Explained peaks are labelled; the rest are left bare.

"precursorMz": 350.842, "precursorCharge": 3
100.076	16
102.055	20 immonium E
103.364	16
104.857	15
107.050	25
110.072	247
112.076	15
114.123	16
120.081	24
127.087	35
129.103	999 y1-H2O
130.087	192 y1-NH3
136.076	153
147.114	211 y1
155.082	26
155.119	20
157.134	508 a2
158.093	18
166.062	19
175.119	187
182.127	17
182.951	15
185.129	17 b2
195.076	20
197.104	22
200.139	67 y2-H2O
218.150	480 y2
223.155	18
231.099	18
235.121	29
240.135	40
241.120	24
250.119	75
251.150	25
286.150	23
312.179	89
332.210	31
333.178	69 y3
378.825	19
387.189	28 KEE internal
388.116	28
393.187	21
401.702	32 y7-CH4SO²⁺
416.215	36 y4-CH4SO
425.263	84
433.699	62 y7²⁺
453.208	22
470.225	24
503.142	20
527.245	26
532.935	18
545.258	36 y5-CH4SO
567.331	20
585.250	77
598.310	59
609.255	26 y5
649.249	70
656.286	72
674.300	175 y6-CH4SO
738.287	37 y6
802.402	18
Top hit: AIKEEM[Oxidation]DAK
Reliability: 99%
Lower-ranked matches: none close
Modified residues: oxidation on M6 | Molecular formula: C43H75N11O17S | Calculated mass: 1049.5063 Da | Share of listed intensity explained: 62% | Bond coverage: 6 of 8 | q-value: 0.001 | Species: Neurospora crassa | Precursor neutral mass: 1049.504 Da | Stretches of unproven order: A1-I2, E5-M6

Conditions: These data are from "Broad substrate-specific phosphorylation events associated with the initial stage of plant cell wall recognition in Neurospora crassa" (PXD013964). Sampled organism(s): Neurospora crassa. Sample details: strain: FGSC 2489; genotype: wild type; medium: Vogel's salts, pre-grown on 2% sucrose; treatment: D-xylose; dose: 2 mM; time: 2 minute. Digest: trypsin. MS used: Q Exactive.